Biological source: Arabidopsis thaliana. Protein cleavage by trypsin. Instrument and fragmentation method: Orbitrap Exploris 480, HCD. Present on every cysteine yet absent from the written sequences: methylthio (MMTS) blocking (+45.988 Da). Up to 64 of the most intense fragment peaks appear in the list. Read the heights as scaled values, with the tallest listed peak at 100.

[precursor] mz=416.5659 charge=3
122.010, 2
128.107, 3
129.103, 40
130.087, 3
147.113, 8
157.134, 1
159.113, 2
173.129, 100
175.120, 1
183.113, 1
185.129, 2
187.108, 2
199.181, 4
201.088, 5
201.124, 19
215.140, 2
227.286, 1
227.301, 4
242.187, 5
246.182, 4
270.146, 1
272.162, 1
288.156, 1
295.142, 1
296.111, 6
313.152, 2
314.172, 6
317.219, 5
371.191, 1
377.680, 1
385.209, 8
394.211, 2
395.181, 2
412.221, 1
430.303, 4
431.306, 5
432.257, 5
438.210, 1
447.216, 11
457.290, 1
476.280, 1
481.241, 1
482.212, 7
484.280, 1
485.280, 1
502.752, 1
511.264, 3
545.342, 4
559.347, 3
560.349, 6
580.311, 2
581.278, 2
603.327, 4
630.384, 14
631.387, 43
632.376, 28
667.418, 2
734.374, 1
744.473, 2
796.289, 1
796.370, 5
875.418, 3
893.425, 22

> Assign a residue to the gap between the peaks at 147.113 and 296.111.
Gap: 148.998 | Match: cysteine (C) with methylthio (MMTS) blocking | Residue mass: 148.997

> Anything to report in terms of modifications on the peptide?
The answer is no.

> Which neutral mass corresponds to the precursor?
Mass (neutral) 1246.676 Da, computed as (m/z − 1.00728) × 3.

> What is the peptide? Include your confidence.
1. ILKPGGTVSVCK, 99%

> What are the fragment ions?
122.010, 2 [?]
128.107, 3 [?]
129.103, 40 [y1-H2O]
130.087, 3 [y1-NH3]
147.113, 8 [y1]
157.134, 1 [?]
159.113, 2 [?]
173.129, 100 [?]
175.120, 1 [?]
183.113, 1 [?]
185.129, 2 [?]
187.108, 2 [?]
199.181, 4 [a2]
201.088, 5 [?]
201.124, 19 [?]
215.140, 2 [?]
227.286, 1 [?]
227.301, 4 [?]
242.187, 5 [?]
246.182, 4 [?]
270.146, 1 [?]
272.162, 1 [?]
288.156, 1 [?]
295.142, 1 [?]
296.111, 6 [y2]
313.152, 2 [?]
314.172, 6 [?]
317.219, 5 [?]
371.191, 1 [?]
377.680, 1 [?]
385.209, 8 [?]
394.211, 2 [?]
395.181, 2 [y3]
412.221, 1 [?]
430.303, 4 [?]
431.306, 5 [?]
432.257, 5 [?]
438.210, 1 [y9-H2O++]
447.216, 11 [y9++]
457.290, 1 [?]
476.280, 1 [?]
481.241, 1 [?]
482.212, 7 [y4]
484.280, 1 [?]
485.280, 1 [?]
502.752, 1 [y10-NH3++]
511.264, 3 [y10++]
545.342, 4 [?]
559.347, 3 [?]
560.349, 6 [?]
580.311, 2 [?]
581.278, 2 [y5]
603.327, 4 [?]
630.384, 14 [?]
631.387, 43 [?]
632.376, 28 [?]
667.418, 2 [b7]
734.374, 1 [?]
744.473, 2 [?]
796.289, 1 [?]
796.370, 5 [y8]
875.418, 3 [y9-H2O]
893.425, 22 [y9]

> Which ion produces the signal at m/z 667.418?
m/z 667.418, ion b7, the first 7 residues (ILKPGGT), charge 1+.